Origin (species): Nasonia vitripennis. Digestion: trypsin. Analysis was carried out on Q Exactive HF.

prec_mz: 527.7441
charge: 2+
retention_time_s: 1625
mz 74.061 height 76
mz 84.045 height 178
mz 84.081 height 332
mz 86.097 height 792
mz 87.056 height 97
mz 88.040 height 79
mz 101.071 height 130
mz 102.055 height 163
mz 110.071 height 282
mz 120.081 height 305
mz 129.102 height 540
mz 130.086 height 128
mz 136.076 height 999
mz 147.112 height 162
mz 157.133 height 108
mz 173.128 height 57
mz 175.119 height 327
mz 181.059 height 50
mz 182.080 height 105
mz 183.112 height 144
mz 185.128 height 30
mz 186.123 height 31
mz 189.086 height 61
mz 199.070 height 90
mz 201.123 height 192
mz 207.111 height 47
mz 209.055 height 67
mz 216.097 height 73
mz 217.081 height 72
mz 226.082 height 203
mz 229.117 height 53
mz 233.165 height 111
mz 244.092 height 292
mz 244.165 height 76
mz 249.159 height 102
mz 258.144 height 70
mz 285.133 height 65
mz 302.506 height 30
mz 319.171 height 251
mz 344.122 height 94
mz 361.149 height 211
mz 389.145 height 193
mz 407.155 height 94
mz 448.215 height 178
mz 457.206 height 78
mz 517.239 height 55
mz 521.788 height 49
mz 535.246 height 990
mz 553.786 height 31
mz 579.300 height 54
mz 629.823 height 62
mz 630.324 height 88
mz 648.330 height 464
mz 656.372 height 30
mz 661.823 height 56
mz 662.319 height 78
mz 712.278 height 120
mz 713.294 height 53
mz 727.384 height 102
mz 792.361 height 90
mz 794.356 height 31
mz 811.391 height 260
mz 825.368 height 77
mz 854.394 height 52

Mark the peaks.
175.119 [y1 +R] | 319.171 [y3 +GS] | 448.215 [y4 +E] | 535.246 [y5 +S] | 648.330 [y6 +L] | 811.391 [y7 +Y] | 244.092 [b2 +EN] | 407.155 [b3 +Y] | 517.239 [y5-H2O] | 630.324 [y6-H2O] | 226.082 [b2-H2O] | 389.145 [b3-H2O] | 102.055 [a1] | 216.097 [a2] | 173.128 [int. LS-CO] | 183.112 [int. LS-H2O] | 189.086 [int. SE-CO] | 199.070 [int. SE-H2O] | 201.123 [int. LS] | 217.081 [int. SE] | 84.045 [imm(E-H2O)] | 86.097 [imm(L/I)] | 87.056 [imm(N)] | 136.076 [imm(Y)]

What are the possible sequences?
ENYLSEGSR (near certain)